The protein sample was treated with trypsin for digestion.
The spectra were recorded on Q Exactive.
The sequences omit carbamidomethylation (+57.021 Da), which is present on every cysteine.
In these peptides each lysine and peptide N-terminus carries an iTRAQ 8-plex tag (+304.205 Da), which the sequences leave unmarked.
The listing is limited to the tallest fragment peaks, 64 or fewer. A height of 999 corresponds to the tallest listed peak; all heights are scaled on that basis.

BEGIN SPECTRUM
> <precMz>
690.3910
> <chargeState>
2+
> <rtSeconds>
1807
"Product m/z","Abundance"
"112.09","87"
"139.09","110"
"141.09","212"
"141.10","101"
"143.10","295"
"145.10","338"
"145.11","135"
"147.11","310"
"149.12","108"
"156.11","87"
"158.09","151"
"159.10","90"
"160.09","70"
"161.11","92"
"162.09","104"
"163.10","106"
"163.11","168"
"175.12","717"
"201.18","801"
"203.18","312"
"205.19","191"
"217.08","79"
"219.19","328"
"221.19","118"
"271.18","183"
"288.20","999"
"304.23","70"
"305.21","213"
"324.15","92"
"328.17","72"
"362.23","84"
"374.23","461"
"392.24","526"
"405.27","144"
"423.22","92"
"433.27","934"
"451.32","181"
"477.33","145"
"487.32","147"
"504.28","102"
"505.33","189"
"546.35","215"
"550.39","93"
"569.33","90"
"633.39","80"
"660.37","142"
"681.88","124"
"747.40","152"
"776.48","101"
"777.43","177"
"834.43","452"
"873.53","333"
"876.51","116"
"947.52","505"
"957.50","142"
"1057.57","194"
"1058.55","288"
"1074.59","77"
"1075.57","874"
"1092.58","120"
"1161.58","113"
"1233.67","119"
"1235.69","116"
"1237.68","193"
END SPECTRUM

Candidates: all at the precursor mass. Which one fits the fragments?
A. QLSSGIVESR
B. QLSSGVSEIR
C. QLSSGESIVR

The peptide is QLSSGVSEIR (B). Matches among the b and y ions: 9 for A, 13 for B and 9 for C.

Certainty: 99%
Assigned peaks: {"112.09": "R-NH3 immonium", "158.09": "y1-NH3+", "175.12": "y1+", "217.08": "internal SE", "271.18": "y2-NH3+", "288.20": "y2+", "405.27": "a1+", "433.27": "b1+", "504.28": "y4+", "546.35": "b2+", "633.39": "b3+", "660.37": "y6+", "681.88": "precursor-NH3++", "747.40": "y7+", "777.43": "b5+", "834.43": "y8+", "876.51": "b6+", "947.52": "y9+", "1092.58": "b8+"}